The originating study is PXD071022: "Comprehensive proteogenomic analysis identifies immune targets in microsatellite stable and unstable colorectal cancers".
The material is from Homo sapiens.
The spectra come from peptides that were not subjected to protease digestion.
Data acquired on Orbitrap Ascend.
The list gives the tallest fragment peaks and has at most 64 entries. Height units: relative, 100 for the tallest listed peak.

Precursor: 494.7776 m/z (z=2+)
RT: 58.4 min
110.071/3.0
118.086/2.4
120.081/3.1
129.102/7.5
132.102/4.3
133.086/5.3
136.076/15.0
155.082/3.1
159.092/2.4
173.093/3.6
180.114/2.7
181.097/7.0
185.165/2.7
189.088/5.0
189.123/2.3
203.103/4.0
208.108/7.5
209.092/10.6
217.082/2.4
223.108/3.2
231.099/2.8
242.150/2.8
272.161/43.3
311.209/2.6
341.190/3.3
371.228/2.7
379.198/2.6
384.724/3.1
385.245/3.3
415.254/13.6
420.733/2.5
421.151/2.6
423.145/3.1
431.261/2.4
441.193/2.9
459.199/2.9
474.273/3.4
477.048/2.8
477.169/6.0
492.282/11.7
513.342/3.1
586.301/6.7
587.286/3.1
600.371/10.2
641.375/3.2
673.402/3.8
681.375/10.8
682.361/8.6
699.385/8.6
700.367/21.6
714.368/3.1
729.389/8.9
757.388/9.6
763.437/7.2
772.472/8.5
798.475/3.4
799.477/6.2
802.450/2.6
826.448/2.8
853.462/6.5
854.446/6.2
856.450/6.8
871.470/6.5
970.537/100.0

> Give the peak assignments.
118.09	y_1
272.16	y_3
385.25	y_4
513.34	y_5
600.37	y_6
763.44	y_7
871.47	b_8
208.11	b_2-18
209.09	b_2-17
586.30	b_5-18
587.29	b_5-17
699.39	b_6-18
700.37	b_6-17
853.46	b_8-18
854.45	b_8-17
379.20	int(YSK)
492.28	int(YSKL)
136.08	Imm-Y

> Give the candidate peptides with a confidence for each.
QPYSKLPGV
Certainty: 99%

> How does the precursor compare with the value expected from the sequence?
The theoretical value, m/z 494.7767, yields a relative error of +1.7 ppm.

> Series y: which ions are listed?
y1, y3, y4, y5, y6 and y7.

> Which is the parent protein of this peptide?
Ceramide glucosyltransferase (UGCG, Q16739), residues 45 to 53.